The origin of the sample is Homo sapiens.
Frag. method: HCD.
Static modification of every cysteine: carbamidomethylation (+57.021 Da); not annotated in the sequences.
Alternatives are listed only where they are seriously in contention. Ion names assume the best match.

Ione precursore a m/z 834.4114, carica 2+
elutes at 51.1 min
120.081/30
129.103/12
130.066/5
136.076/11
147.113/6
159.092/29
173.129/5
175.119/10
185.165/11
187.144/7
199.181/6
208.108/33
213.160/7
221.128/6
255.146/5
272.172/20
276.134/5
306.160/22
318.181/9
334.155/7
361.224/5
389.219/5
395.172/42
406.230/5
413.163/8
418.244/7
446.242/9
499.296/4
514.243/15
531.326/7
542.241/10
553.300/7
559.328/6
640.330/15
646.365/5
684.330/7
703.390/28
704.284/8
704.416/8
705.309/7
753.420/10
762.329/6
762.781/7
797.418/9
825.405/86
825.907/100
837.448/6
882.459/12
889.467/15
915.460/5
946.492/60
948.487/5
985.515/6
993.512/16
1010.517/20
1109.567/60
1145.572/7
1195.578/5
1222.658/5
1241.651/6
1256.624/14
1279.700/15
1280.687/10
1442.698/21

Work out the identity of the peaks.
- y(1) +R, 175.119
- y(2) +P, 272.172
- y(4) +NL, 499.296
- y(5) +F, 646.365
- y(6) +G, 703.390
- y(7) +W, 889.467
- y(8) +G, 946.492
- y(9) +Y, 1109.567
- y(10) +F, 1256.624
- y(11) +W, 1442.698
- y(2)-NH3, 255.146
- b(2)-H2O, 208.108
- b(3)-NH3, 395.172
- b(4)-NH3, 542.241
- b(5)-NH3, 705.309
- b(6)-NH3, 762.329
- precursor-H2O++, 825.405
- precursor-NH3++, 825.907
- internal WF-CO, 306.160
- internal WF, 334.155
- imm. F, 120.081
- imm. Y, 136.076
- imm. W, 159.092

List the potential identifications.
QPWFYGWGFNLPR
Assignment confidence: 99%
Could also be: none

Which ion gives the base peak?
What appears at m/z 825.907 is precursor-NH3++, namely the whole peptide after loss of ammonia.

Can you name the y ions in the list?
y1, y2, y4, y5, y6, y7, y8, y9, y10 and y11.

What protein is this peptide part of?
Metallophosphoesterase domain-containing protein 1 (MPPED1, O15442), residues 212 to 224.